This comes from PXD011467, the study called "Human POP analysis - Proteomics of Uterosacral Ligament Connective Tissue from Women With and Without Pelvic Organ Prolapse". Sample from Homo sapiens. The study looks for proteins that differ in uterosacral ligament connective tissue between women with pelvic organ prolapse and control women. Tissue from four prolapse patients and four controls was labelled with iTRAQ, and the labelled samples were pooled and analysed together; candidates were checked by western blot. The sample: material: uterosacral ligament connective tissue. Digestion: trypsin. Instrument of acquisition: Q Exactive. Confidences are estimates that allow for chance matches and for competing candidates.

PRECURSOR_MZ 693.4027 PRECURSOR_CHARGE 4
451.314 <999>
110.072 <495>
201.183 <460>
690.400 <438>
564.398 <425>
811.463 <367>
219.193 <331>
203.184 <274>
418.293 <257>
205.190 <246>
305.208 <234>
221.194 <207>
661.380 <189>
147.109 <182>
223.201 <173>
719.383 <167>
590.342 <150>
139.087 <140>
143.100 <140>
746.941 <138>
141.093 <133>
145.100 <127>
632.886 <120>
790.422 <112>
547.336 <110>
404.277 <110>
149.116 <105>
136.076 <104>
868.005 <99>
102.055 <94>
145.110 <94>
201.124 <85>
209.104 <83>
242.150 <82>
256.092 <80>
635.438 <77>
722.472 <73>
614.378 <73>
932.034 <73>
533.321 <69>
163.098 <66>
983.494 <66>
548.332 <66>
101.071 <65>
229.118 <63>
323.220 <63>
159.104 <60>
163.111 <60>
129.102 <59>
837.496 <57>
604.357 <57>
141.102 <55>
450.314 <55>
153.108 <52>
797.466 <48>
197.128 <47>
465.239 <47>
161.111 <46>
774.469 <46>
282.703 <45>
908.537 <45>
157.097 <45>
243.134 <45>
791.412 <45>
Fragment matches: 451.314 y1 +K[iTRAQ8plex] | 564.398 y2 +I | 282.703 y2++ | 635.438 y3 +A | 722.472 y4 +S | 837.496 y5 +D | 908.537 y6 +A | 418.293 b1 +[iTRAQ8plex]-L | 547.336 b2 +E | 604.357 b3 +G | 719.383 b4 +D | 632.886 b6++ +LK[iTRAQ8plex] | 690.400 b7++ +D | 746.941 b8++ +L | 811.463 b9++ +E | 868.005 b10++ +L | 932.034 b11++ +Q | 101.071 imm. Q | 102.055 imm. E | 305.208 intact tag
Best match: [iTRAQ8plex]-LEGDLK[iTRAQ8plex]DLELQADSAIK[iTRAQ8plex] [99%]
Modified residues: an iTRAQ 8-plex tag on the N-terminus, an iTRAQ 8-plex tag on K6 and an iTRAQ 8-plex tag on K17; Calculated monoisotopic mass: 2769.5892 Da; Share of listed intensity explained: 43%; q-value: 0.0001; Protein: Myosin-11 (MYH11, P35749); Measured neutral mass: 2769.582 Da; Order not shown by the fragments: L5-K6